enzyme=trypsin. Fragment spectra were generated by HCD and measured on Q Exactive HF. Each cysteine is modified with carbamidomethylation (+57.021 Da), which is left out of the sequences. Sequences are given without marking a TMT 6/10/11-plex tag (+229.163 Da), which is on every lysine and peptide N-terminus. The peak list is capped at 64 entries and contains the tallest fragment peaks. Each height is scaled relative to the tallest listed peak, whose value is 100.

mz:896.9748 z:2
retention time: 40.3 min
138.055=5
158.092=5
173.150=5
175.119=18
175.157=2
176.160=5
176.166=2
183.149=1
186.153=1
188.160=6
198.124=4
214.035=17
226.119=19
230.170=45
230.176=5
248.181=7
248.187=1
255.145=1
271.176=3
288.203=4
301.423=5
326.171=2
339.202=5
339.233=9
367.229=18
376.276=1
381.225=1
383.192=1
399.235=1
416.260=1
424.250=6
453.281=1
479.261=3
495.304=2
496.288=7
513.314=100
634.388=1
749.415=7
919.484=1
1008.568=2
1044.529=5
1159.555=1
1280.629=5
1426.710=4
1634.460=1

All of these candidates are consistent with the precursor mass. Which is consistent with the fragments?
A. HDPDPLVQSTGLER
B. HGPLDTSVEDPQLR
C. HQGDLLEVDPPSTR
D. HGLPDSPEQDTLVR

Option: B; peptide: HGPLDTSVEDPQLR. Matched fragment ions of the b and y series: 3 for A, 12 for B, 3 for C and 9 for D.

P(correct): 99%
Marked peaks: 513.314 y4 | 230.170 intact tag | 226.119 internal PQ | 175.119 y1 | 367.229 b1 | 339.233 a1 | 749.415 b5 | 496.288 y4-NH3 | 424.250 b2 | 158.092 y1-NH3 | 1280.629 b10 | 1044.529 y9 | 339.202 internal PQL | 198.124 internal PQ-CO | 1426.710 y13 | 288.203 y2 | 271.176 y2-NH3 | 495.304 y4-H2O | 326.171 internal PLD | 919.484 b7-H2O | 399.235 y3-NH3 | 634.388 b4 | 416.260 y3 | 383.192 internal GPLD | 1159.555 y10